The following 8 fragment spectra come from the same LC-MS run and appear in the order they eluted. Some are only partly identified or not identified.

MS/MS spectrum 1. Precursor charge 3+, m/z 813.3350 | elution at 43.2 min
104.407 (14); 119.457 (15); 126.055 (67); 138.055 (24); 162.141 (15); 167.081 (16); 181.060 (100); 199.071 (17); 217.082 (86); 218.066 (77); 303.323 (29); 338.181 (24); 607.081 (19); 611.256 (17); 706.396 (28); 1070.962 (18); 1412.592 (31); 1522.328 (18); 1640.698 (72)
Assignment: none found

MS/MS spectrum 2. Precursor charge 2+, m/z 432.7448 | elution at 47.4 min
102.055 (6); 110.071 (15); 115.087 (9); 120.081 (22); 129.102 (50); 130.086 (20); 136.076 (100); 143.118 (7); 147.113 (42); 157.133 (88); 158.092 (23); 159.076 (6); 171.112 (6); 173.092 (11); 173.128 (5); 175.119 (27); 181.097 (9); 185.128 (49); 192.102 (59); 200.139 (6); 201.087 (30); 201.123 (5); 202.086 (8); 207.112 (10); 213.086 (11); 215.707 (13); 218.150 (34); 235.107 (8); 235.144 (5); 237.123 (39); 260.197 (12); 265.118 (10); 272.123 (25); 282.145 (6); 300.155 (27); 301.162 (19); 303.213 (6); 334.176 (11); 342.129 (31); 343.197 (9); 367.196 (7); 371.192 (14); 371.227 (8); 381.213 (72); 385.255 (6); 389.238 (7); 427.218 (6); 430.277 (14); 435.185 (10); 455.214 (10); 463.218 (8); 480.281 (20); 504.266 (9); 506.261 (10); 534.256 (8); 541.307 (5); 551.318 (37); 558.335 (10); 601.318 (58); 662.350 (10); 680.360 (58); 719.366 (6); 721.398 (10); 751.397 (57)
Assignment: LAEAVYAK
Assignment confidence: 0.99
Annotation:
102.055 (6) imm E; 110.071 (15) unknown; 115.087 (9) unknown; 120.081 (22) unknown; 129.102 (50) y1-H2O; 130.086 (20) y1-NH3; 136.076 (100) imm Y; 143.118 (7) int AV-CO; 147.113 (42) y1; 157.133 (88) a2; 158.092 (23) unknown; 159.076 (6) unknown; 171.112 (6) int AV; 173.092 (11) int AE-CO; 173.128 (5) unknown; 175.119 (27) unknown; 181.097 (9) unknown; 185.128 (49) b2; 192.102 (59) unknown; 200.139 (6) y2-H2O; 201.087 (30) int AE; 201.123 (5) y2-NH3; 202.086 (8) unknown; 207.112 (10) int YA-CO; 213.086 (11) unknown; 215.707 (13) unknown; 218.150 (34) y2; 235.107 (8) int YA; 235.144 (5) unknown; 237.123 (39) unknown; 260.197 (12) unknown; 265.118 (10) unknown; 272.123 (25) int AEA; 282.145 (6) int EAV-H2O; 300.155 (27) int EAV; 301.162 (19) unknown; 303.213 (6) unknown; 334.176 (11) int AVY; 342.129 (31) unknown; 343.197 (9) unknown; 367.196 (7) b4-H2O; 371.192 (14) int AEAV; 371.227 (8) unknown; 381.213 (72) y3; 385.255 (6) unknown; 389.238 (7) unknown; 427.218 (6) unknown; 430.277 (14) unknown; 435.185 (10) unknown; 455.214 (10) unknown; 463.218 (8) int EAVY; 480.281 (20) y4; 504.266 (9) unknown; 506.261 (10) unknown; 534.256 (8) unknown; 541.307 (5) unknown; 551.318 (37) y5; 558.335 (10) unknown; 601.318 (58) unknown; 662.350 (10) y6-H2O; 680.360 (58) y6; 719.366 (6) unknown; 721.398 (10) unknown; 751.397 (57) y7

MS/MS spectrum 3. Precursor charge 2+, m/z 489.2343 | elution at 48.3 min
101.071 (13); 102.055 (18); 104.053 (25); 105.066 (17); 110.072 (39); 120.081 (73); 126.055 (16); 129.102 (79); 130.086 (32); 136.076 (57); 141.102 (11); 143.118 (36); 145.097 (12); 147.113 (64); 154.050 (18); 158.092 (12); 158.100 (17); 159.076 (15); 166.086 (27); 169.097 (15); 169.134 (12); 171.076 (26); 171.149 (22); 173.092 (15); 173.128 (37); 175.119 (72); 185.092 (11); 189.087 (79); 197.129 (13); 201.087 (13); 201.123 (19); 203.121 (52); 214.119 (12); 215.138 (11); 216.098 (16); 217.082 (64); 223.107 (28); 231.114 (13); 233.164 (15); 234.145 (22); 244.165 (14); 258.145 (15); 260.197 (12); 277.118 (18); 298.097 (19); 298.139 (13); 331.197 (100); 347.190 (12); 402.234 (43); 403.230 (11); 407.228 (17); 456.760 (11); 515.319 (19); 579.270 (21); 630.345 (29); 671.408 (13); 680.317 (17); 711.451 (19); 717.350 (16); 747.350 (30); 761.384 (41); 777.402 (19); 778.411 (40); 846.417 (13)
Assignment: SEMDIAPSK
Assignment confidence: 0.98
Annotation:
101.071 (13) unknown; 102.055 (18) imm E; 104.053 (25) imm M; 105.066 (17) unknown; 110.072 (39) unknown; 120.081 (73) unknown; 126.055 (16) unknown; 129.102 (79) y1-H2O; 130.086 (32) y1-NH3; 136.076 (57) unknown; 141.102 (11) unknown; 143.118 (36) unknown; 145.097 (12) unknown; 147.113 (64) y1; 154.050 (18) unknown; 158.092 (12) unknown; 158.100 (17) unknown; 159.076 (15) unknown; 166.086 (27) unknown; 169.097 (15) unknown; 169.134 (12) unknown; 171.076 (26) unknown; 171.149 (22) unknown; 173.092 (15) unknown; 173.128 (37) unknown; 175.119 (72) unknown; 185.092 (11) unknown; 189.087 (79) a2; 197.129 (13) unknown; 201.087 (13) unknown; 201.123 (19) unknown; 203.121 (52) unknown; 214.119 (12) unknown; 215.138 (11) unknown; 216.098 (16) unknown; 217.082 (64) b2; 223.107 (28) unknown; 231.114 (13) unknown; 233.164 (15) unknown; 234.145 (22) y2; 244.165 (14) unknown; 258.145 (15) unknown; 260.197 (12) unknown; 277.118 (18) unknown; 298.097 (19) unknown; 298.139 (13) unknown; 331.197 (100) y3; 347.190 (12) unknown; 402.234 (43) y4; 403.230 (11) unknown; 407.228 (17) unknown; 456.760 (11) unknown; 515.319 (19) y5; 579.270 (21) unknown; 630.345 (29) y6; 671.408 (13) unknown; 680.317 (17) unknown; 711.451 (19) unknown; 717.350 (16) unknown; 747.350 (30) unknown; 761.384 (41) y7; 777.402 (19) unknown; 778.411 (40) unknown; 846.417 (13) unknown

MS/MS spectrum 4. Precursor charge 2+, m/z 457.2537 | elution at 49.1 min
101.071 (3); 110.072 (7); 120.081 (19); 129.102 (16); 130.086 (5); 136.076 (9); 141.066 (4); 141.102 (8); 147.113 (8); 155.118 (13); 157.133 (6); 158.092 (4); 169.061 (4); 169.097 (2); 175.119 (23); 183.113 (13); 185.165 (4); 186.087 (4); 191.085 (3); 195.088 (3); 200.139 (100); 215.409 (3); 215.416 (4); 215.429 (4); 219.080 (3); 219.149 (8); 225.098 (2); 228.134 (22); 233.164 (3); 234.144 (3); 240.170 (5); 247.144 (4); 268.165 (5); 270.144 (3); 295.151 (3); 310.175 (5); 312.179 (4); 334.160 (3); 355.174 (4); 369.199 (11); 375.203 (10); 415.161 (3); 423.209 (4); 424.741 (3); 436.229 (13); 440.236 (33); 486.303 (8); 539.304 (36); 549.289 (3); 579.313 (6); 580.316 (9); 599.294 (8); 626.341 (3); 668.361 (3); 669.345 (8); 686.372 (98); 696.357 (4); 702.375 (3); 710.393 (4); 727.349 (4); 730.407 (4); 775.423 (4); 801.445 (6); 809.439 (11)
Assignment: unidentified

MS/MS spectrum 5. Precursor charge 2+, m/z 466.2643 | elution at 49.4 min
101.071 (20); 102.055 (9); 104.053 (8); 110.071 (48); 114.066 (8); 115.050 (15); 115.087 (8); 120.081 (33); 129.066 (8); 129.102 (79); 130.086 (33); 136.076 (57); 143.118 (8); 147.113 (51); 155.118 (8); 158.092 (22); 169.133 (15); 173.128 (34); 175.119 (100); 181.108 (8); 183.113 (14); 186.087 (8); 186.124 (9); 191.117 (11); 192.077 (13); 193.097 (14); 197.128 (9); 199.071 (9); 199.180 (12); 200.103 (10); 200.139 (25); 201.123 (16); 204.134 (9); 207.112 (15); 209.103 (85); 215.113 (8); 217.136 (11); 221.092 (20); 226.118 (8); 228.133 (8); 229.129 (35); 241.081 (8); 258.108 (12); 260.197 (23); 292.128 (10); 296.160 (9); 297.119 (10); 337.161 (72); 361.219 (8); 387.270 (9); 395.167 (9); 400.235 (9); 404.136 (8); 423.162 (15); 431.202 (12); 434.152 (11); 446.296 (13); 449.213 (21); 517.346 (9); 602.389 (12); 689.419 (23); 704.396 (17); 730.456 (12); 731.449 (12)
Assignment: unknown

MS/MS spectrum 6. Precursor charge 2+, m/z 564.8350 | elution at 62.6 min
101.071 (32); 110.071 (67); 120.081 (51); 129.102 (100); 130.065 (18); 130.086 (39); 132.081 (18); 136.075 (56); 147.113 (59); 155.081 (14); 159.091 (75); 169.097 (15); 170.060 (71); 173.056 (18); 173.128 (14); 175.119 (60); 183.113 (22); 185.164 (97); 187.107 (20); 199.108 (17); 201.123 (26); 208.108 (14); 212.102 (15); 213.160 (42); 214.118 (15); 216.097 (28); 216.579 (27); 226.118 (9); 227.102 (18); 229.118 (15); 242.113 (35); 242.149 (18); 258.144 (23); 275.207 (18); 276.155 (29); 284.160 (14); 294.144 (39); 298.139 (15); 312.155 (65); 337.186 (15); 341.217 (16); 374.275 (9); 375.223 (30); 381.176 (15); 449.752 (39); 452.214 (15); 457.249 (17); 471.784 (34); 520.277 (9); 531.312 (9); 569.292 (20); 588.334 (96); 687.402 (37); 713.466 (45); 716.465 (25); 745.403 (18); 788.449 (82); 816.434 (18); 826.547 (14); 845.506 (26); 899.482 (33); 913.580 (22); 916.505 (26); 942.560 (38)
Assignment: VLQTVGGVVEK
Assignment confidence: 0.99
Annotation:
101.071 (32) imm Q; 110.071 (67) unknown; 120.081 (51) unknown; 129.102 (100) y1-H2O; 130.065 (18) unknown; 130.086 (39) y1-NH3; 132.081 (18) unknown; 136.075 (56) unknown; 147.113 (59) y1; 155.081 (14) unknown; 159.091 (75) unknown; 169.097 (15) unknown; 170.060 (71) unknown; 173.056 (18) unknown; 173.128 (14) unknown; 175.119 (60) unknown; 183.113 (22) unknown; 185.164 (97) a2; 187.107 (20) unknown; 199.108 (17) unknown; 201.123 (26) unknown; 208.108 (14) unknown; 212.102 (15) unknown; 213.160 (42) b2; 214.118 (15) int VGG; 216.097 (28) unknown; 216.579 (27) unknown; 226.118 (9) unknown; 227.102 (18) unknown; 229.118 (15) unknown; 242.113 (35) unknown; 242.149 (18) unknown; 258.144 (23) y2-H2O; 275.207 (18) unknown; 276.155 (29) y2; 284.160 (14) unknown; 294.144 (39) unknown; 298.139 (15) unknown; 312.155 (65) unknown; 337.186 (15) unknown; 341.217 (16) b3; 374.275 (9) unknown; 375.223 (30) y3; 381.176 (15) unknown; 449.752 (39) y9-H2O²⁺; 452.214 (15) unknown; 457.249 (17) unknown; 471.784 (34) unknown; 520.277 (9) unknown; 531.312 (9) y5; 569.292 (20) unknown; 588.334 (96) y6; 687.402 (37) y7; 713.466 (45) unknown; 716.465 (25) unknown; 745.403 (18) unknown; 788.449 (82) y8; 816.434 (18) unknown; 826.547 (14) unknown; 845.506 (26) unknown; 899.482 (33) y9-NH3; 913.580 (22) unknown; 916.505 (26) y9; 942.560 (38) unknown

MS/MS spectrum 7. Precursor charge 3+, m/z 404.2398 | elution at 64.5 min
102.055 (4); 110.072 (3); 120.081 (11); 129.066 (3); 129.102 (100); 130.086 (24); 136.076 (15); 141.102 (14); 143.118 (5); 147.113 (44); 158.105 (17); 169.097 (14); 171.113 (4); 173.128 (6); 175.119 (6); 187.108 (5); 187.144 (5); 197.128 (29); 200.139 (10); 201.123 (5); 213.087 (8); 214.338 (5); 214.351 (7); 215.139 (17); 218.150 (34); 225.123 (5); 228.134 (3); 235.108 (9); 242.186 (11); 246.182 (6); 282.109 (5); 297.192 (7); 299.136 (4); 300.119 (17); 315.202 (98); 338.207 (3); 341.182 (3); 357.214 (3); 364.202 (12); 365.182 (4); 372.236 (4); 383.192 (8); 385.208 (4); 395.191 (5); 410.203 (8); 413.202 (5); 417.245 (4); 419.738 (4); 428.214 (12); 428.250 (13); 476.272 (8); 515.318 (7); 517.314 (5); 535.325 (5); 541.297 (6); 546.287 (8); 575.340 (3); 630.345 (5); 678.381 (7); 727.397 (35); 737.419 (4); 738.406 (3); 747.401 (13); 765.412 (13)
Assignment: unassigned

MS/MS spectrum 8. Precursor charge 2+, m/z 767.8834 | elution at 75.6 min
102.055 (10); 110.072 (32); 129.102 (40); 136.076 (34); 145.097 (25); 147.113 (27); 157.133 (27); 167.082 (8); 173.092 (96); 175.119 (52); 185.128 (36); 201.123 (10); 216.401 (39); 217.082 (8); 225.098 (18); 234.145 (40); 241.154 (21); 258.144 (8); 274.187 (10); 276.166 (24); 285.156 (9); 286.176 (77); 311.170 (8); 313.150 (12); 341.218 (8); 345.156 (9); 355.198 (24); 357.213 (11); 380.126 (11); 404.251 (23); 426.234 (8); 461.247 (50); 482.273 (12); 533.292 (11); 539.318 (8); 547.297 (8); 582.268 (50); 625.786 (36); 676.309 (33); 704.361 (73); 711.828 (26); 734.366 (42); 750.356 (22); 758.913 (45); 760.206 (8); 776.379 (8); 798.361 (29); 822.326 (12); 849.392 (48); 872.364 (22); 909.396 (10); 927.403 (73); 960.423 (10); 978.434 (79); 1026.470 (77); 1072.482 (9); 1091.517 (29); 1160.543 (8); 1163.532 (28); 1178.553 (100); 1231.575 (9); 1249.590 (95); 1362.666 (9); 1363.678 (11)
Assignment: no peptide assigned

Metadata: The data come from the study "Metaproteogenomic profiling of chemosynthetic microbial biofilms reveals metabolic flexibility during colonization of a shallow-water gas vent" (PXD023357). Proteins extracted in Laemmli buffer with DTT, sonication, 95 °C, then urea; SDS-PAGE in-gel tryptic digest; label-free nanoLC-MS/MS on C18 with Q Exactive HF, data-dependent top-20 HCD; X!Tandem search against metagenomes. Conditions of this sample: organism: microbial mat metagenome (Epsilon- and Gammaproteobacteria); material: filamentous microbial biofilm; setting: shallow-water marine gas vent, about 3 m depth; extract: total protein, Laemmli buffer and urea, in-gel trypsin digest; method: label-free nanoLC-MS/MS, C18, Q Exactive HF, data-dependent acquisition. Proteolysis: trypsin.